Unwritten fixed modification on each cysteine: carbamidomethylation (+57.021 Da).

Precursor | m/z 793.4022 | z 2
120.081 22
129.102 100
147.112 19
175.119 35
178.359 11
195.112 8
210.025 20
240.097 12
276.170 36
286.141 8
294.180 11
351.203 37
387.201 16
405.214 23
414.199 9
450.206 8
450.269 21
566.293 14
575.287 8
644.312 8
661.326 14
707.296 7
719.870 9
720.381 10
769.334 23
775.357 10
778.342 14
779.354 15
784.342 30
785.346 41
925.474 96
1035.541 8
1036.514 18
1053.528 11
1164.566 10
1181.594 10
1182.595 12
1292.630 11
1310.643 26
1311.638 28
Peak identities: {"y1 +K": 147.11, "y2 +F": 294.18, "y3 +G": 351.20, "y4 +V": 450.27, "y8": 925.47, "y9 +Q": 1053.53, "y10 +Q": 1181.59, "y11 +E": 1310.64, "y12²⁺ +K": 719.87, "b2 +FK": 276.17, "b3 +E": 405.21, "b5 +QQ": 661.33, "b11": 1292.63, "y1-H2O": 129.10, "y9-H2O": 1035.54, "y9-NH3": 1036.51, "y10-NH3": 1164.57, "b3-H2O": 387.20, "b5-NH3": 644.31, "F immonium": 120.08, "y10 M+1": 1182.60, "y11 M+1": 1311.64}
Interpretation: FKEQQPNTYVGFK
Posterior probability: 0.99
Mods: none | Monoisotopic mass: 1584.7936 Da | Precursor mass error: -2.4 ppm | Explained intensity: 66% | Backbone bonds with an ion: 9 of 12 | Neutral mass: 1584.790 Da

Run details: Sampled organism(s): Homo sapiens. Protease used: trypsin. Instrument for these spectra: Orbitrap Fusion Lumos.